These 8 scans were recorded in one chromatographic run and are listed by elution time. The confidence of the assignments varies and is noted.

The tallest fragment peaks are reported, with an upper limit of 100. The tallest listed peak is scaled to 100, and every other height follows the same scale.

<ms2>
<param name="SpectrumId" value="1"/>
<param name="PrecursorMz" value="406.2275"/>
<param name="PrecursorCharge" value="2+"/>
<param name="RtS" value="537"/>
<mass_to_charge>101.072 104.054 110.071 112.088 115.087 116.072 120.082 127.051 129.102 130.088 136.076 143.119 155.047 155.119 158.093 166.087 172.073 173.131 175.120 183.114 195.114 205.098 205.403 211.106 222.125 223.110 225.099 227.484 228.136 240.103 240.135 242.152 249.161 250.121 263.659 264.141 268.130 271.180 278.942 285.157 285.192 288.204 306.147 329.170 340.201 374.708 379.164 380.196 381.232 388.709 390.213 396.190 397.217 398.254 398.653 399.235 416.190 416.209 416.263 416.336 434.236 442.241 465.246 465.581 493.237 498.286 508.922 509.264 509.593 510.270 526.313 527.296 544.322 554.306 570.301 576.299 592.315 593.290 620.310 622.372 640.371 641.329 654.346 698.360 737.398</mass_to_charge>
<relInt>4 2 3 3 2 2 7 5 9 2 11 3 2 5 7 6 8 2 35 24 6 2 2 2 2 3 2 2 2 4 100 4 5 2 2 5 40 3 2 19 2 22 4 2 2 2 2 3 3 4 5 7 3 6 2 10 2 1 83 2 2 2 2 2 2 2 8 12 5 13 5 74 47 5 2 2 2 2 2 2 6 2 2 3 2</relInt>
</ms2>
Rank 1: LGDIHTR (favoured, 70%); else IGDLHTR (outside chance, 20%)
Fragment matches for the leading candidate: {"y1": 175.120, "y4": 526.313, "y4²⁺": 263.659, "y6": 698.360, "y1-NH3": 158.093, "b3-H2O": 268.130, "a2": 143.119, "prec-H2O²⁺": 397.217, "imm. H": 110.071, "imm. R-NH3": 112.088}

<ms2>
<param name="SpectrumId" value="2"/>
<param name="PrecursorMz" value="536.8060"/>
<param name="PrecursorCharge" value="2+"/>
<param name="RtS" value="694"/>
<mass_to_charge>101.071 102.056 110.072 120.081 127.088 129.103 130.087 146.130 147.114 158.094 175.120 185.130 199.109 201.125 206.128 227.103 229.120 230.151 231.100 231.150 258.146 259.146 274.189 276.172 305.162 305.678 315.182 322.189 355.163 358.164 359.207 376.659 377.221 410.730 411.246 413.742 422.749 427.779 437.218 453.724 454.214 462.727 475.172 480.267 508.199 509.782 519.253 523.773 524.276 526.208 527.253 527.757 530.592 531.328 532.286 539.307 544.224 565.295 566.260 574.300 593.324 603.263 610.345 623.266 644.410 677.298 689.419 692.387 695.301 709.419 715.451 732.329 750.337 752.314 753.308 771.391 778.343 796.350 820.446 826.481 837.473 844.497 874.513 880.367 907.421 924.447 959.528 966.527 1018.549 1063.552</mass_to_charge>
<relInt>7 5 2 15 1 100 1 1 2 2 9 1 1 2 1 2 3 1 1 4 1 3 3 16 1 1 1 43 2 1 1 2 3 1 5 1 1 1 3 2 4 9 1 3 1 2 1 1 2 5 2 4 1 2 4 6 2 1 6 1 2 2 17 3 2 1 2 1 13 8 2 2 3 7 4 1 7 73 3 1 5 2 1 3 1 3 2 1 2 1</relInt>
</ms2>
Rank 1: LDEALEKVR (probable, 90%)
Fragment matches: {"y1": 175.120, "y2": 274.189, "y4": 531.328, "y5": 644.410, "y6": 715.451, "y7": 844.497, "y7²⁺": 422.749, "y8": 959.528, "y8²⁺": 480.267, "b2": 229.120, "b3": 358.164, "y1-NH3": 158.094, "y7-H2O": 826.481, "y7-H2O²⁺": 413.742, "b5-H2O": 524.276, "a2": 201.125, "imm. E": 102.056}
Apparently also in the isolation window: FKTEEDFR/2 at m/z 536.26, with b2 276.172, y2 322.189, b3 377.221, y3 437.218, y4 566.260, y5 695.301, b6 750.337, y6 796.350, y7 924.447

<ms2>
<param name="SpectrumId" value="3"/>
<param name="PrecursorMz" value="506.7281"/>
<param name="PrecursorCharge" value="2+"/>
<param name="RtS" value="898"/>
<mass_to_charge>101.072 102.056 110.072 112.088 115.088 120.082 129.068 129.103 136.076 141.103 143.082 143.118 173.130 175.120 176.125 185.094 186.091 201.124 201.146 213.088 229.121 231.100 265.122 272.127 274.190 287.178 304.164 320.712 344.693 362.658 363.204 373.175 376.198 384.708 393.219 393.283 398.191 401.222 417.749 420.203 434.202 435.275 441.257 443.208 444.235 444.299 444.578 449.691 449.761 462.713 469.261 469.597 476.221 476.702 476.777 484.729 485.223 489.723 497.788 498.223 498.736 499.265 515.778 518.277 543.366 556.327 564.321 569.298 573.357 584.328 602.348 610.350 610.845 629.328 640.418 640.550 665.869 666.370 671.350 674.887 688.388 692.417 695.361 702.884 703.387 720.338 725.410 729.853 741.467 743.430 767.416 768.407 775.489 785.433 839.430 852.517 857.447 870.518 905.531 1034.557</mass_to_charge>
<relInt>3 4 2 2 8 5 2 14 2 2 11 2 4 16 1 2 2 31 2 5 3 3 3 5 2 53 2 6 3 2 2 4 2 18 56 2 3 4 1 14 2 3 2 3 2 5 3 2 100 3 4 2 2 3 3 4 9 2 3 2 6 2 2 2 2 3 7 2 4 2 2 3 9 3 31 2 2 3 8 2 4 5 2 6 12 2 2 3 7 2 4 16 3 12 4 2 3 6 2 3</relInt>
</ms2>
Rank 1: EYFGDPER (probable, 90%)
Fragment matches: {"y1": 175.120, "y2": 304.164, "y3": 401.222, "y6": 720.338, "y4-H2O": 498.223, "a1": 102.056, "a2": 265.122, "imm. R-NH3": 112.088, "imm. F": 120.082, "imm. Y": 136.076, "y1 M+1": 176.125}
Apparently also in the isolation window: AAETPVGIVR/2 at m/z 506.80, with b2 143.082, b3 272.127, y2 274.190, b4 373.175, y6 640.418, y7 741.467

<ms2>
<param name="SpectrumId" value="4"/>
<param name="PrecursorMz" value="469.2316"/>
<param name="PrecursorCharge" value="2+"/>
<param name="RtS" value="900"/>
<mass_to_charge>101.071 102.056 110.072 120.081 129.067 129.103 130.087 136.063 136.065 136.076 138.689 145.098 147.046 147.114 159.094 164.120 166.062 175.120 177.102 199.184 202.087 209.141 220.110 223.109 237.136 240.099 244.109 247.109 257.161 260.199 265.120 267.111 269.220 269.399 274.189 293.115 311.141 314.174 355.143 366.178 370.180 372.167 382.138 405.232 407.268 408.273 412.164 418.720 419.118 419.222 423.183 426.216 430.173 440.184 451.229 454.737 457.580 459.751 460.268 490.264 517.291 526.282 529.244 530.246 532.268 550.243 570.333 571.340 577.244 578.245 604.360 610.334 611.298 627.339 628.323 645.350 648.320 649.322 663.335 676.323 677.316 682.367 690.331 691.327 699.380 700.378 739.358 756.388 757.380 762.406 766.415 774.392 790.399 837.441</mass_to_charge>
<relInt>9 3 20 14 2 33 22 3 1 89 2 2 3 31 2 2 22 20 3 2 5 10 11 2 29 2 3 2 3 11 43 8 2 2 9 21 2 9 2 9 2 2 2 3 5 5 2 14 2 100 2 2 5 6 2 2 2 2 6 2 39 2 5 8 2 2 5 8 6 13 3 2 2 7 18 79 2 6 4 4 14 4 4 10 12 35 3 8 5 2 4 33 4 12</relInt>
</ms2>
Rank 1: YEQGWVR (secure, 99%)
Fragment matches: {"y1": 175.120, "y2": 274.189, "y3": 460.268, "y4": 517.291, "y5": 645.350, "y6": 774.392, "b2": 293.115, "y2-NH3": 257.161, "y5-NH3": 628.323, "y6-H2O": 756.388, "a2": 265.120, "int QGW": 372.167, "imm. Q": 101.071, "imm. E": 102.056, "imm. Y": 136.076, "imm. W": 159.094}
Apparently also in the isolation window: VHEYFLK/2 at m/z 468.26, with y1 147.114, b2 237.136, y2 260.199, b3 366.178, y3 407.268, b4 529.244, y4 570.333

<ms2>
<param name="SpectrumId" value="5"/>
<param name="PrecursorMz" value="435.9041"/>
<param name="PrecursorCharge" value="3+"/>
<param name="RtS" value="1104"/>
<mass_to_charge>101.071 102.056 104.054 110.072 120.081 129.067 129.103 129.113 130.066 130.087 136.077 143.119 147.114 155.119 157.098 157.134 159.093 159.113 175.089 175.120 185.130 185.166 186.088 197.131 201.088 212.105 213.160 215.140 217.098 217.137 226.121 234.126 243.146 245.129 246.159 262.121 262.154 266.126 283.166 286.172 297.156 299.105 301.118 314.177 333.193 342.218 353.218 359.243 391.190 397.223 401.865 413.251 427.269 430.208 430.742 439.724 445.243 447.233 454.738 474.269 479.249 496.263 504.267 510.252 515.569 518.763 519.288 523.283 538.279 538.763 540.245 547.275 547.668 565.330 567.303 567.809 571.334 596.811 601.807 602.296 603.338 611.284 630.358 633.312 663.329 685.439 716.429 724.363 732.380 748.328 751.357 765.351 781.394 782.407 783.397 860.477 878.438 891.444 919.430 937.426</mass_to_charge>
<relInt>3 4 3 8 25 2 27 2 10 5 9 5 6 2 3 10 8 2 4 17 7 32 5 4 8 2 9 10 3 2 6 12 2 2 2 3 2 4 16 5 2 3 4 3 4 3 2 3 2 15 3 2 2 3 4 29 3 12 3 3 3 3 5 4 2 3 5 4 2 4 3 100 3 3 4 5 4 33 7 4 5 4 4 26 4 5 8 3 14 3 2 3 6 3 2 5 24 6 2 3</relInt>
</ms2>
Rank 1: LVGQDLDSFRR (secure, 99%)
Fragment matches: {"y1": 175.120, "y4": 565.330, "y4²⁺": 283.166, "y6²⁺": 397.223, "y7²⁺": 454.738, "y8²⁺": 518.763, "y9²⁺": 547.275, "y10²⁺": 596.811, "b2": 213.160, "y5-NH3": 663.329, "y7-NH3": 891.444, "y8-NH3²⁺": 510.252, "y9-NH3²⁺": 538.763, "b7-NH3": 724.363, "a2": 185.166, "int GQD": 301.118, "imm. Q": 101.071, "imm. F": 120.081, "imm. R": 129.113}
Apparently also in the isolation window: NFANKVWNASR/3 at m/z 436.23, with b2 262.121, y2 262.154, y4 447.233, y5 633.312, y6 732.380, y7 860.477

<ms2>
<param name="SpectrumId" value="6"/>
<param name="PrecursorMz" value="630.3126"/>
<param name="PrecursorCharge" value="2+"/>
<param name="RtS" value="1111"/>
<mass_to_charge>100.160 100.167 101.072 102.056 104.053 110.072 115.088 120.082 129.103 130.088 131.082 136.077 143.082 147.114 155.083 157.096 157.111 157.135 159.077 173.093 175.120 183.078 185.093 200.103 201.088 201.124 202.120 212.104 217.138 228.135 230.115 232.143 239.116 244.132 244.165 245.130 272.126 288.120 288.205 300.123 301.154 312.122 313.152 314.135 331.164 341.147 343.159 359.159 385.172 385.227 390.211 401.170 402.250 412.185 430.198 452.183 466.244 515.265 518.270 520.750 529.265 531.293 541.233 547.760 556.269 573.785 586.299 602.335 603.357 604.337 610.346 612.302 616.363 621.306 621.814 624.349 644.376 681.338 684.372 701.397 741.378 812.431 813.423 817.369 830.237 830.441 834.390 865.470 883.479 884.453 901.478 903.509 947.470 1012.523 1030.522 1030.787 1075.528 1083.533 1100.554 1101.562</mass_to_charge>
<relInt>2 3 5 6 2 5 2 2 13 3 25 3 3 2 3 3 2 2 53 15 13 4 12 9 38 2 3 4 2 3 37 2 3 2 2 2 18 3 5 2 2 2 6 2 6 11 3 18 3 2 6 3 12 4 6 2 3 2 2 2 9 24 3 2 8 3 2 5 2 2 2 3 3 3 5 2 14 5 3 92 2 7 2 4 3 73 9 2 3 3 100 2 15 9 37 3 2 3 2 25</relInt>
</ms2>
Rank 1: SAAEAEGLENLR (probable, 90%)
Fragment matches: {"y1": 175.120, "y2": 288.205, "y3": 402.250, "y4": 531.293, "y5": 644.376, "y6": 701.397, "y7": 830.441, "y8": 901.478, "y9": 1030.522, "y10": 1101.562, "b2": 159.077, "b3": 230.115, "b4": 359.159, "b5": 430.198, "y1-H2O": 157.111, "y6-NH3": 684.372, "y7-H2O": 812.431, "y8-NH3": 884.453, "b3-H2O": 212.104, "b4-H2O": 341.147, "b5-H2O": 412.185, "b6-H2O": 541.233, "a2": 131.082, "a3": 202.120, "a4": 331.164, "int AA-CO": 115.088, "int AA": 143.082, "int AE-CO": 173.093, "int AE-H2O": 183.078, "int AE": 201.088, "int NL": 228.135, "int AAE": 272.126, "int AEAE": 401.170, "imm. E": 102.056}

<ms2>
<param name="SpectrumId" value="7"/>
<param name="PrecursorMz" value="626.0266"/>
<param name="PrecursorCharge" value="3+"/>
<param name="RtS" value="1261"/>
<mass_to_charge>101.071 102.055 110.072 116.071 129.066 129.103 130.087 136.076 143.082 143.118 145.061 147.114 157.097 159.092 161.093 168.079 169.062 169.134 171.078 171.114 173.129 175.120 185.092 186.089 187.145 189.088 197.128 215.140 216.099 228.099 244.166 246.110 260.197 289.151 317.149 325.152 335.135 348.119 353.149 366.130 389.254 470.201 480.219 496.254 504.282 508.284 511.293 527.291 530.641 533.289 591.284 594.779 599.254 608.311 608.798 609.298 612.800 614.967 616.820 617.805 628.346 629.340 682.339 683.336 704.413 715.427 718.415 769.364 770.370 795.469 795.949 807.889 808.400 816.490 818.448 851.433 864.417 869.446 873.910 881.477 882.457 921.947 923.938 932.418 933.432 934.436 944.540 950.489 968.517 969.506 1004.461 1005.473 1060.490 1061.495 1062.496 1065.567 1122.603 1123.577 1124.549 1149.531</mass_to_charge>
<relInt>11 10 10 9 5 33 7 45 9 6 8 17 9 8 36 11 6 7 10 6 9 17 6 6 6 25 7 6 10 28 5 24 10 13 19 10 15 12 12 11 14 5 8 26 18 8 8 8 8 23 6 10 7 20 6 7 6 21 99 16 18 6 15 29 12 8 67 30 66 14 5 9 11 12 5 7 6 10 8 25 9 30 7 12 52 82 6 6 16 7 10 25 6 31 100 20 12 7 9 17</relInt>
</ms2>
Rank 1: EKHIPVVEQTDAGLLVK (probable, 90%)
Fragment matches: {"y1": 147.114, "y7": 715.427, "y8": 816.490, "y9": 944.540, "b4": 508.284, "b6": 704.413, "y1-H2O": 129.103, "y1-NH3": 130.087, "a1": 102.055, "imm. Q": 101.071, "imm. H": 110.072}
Apparently also in the isolation window: TSGAYSWGTYR/2 at m/z 624.79, with y1 175.120, b2 189.088, b3 246.110, b4 317.149, y4 496.254, y6 769.364, y9 1060.490

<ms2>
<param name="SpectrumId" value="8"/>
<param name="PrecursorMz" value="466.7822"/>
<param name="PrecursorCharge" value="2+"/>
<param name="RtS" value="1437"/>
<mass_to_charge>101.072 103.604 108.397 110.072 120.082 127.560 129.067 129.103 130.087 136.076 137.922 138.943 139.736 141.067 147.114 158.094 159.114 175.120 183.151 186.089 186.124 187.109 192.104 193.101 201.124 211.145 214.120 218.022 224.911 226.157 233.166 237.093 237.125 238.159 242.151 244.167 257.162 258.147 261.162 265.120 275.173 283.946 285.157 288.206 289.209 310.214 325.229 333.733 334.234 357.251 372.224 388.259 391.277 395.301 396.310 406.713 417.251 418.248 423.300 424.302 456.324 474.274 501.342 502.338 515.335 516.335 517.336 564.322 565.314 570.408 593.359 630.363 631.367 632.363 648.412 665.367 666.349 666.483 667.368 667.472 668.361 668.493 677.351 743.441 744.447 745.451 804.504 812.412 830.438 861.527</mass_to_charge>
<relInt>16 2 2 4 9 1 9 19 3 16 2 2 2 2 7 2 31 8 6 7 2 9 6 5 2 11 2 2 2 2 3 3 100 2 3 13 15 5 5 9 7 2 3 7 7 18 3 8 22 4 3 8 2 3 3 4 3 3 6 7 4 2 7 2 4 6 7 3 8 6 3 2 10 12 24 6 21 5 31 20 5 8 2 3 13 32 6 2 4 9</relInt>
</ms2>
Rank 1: AGGVFLLQK (secure, 99%)
Fragment matches: {"y1": 147.114, "y2": 275.173, "y3": 388.259, "y4": 501.342, "y5": 648.412, "y7": 804.504, "y8": 861.527, "b2": 129.067, "b3": 186.089, "b4": 285.157, "y1-H2O": 129.103, "y1-NH3": 130.087, "y2-H2O": 257.162, "y2-NH3": 258.147, "a2": 101.072, "a3": 158.094, "imm. F": 120.082}

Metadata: The specimen is from Acididesulfobacillus acetoxydans. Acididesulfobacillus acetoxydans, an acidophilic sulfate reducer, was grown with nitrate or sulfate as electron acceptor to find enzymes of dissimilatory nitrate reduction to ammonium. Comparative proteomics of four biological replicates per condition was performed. The digest was prepared with trypsin. Instrument: Orbitrap Exploris 480, HCD.